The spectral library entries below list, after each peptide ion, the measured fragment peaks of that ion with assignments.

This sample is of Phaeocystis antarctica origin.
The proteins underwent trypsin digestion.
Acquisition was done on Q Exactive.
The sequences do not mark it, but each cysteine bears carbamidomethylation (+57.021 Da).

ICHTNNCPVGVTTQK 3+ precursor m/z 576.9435
<pre>
129.102(100) y1-H2O
130.086(7) y1-NH3
133.043(14) imm. C(cam)
136.075(15)
141.102(8)
145.060(11)
147.113(11) y1
152.057(17)
157.097(11)
169.133(45)
175.119(7)
255.146(8)
257.160(10) y2-H2O
258.145(14) y2-NH3
275.172(8) y2
298.097(12)
313.152(9)
370.661(13) b6 2+
373.693(43)
376.217(18) y3
379.174(10)
477.267(11) y4
633.362(77) y6
649.323(16)
702.681(10)
720.670(15)
721.010(31)
732.427(15) y7
739.684(33)
740.320(13) b6
746.379(80)
829.479(40) y8
</pre>
Confidence: 99%

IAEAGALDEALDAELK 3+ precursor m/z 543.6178
<pre>
120.080(25)
129.101(28) y1-H2O
130.086(12) y1-NH3
143.117(27)
147.112(33) y1
157.133(69) a2
171.112(22)
173.091(21) int(AE-CO)
175.118(29)
185.127(89) b2
185.164(28)
187.070(23) int(DA)
199.179(27)
201.085(55) int(AE)
201.122(27) int(LD-CO)
213.159(13)
215.138(27)
227.174(26)
229.117(26) int(LD)
242.149(16) int(GAL)
245.076(35) int(DE)
260.196(60) y2
272.122(20) int(AEA)
300.154(25) int(ALD)
314.169(30) b3
316.112(46) int(DEA)
329.143(19) int(AEAG)
371.229(18) y3-H2O
400.181(24)
429.195(27) int(ALDE)
460.274(41) y4
468.241(20)
513.266(38) b6
575.300(70) y5
617.328(25)
688.379(100) y6
741.385(18)
759.416(37) y7
787.436(20)
1003.488(23) y9
</pre>
Confidence: 99%